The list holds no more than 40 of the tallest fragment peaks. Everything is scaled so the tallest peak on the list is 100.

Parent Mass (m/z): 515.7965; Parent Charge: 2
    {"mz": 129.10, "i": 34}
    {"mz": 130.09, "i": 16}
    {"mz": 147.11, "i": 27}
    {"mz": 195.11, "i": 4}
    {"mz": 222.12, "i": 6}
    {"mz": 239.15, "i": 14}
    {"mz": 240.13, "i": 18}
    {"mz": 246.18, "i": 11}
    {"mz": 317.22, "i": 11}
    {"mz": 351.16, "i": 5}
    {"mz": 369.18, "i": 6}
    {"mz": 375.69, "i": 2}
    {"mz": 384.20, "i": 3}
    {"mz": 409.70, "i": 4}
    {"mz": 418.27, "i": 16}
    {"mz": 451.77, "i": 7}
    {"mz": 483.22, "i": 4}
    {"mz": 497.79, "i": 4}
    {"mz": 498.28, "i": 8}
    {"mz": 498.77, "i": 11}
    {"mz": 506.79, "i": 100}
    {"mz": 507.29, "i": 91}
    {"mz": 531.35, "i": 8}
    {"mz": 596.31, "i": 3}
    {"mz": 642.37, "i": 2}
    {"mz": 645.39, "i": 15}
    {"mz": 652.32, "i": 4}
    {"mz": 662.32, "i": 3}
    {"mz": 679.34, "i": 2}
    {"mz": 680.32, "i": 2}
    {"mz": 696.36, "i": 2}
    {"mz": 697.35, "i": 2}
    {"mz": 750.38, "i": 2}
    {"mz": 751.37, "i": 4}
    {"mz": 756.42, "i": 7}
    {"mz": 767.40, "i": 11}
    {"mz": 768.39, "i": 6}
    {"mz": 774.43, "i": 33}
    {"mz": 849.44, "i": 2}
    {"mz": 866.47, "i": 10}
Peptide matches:
  QKENLTAVK (99%)
Modifications: none | Precursor error: -3.3 ppm | Intensity explained: 88% | Bond coverage: 8 of 8 | Protein: Putative ankyrin repeat domain-containing protein 26-like protein (ANKRD26P1, Q6NSI1) | Position in protein: 204-212 | Organism: Homo sapiens
Ions assigned: 147.11 -> y1, 246.18 -> y2, 317.22 -> y3, 418.27 -> y4, 531.35 -> y5, 645.39 -> y6, 774.43 -> y7, 451.77 -> y8++, 129.10 -> y1-H2O, 130.09 -> y1-NH3, 756.42 -> y7-H2O, 239.15 -> b2-H2O, 240.13 -> b2-NH3, 369.18 -> b3-NH3, 483.22 -> b4-NH3, 596.31 -> b5-NH3, 696.36 -> b6-H2O, 697.35 -> b6-NH3, 767.40 -> b7-H2O, 768.39 -> b7-NH3, 384.20 -> b7-H2O++, 866.47 -> b8-H2O, 506.79 -> precursor-H2O++, 507.29 -> precursor-NH3++

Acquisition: Species of origin: Homo sapiens. Proteins were cut into peptides with trypsin. The method of fragmentation was HCD.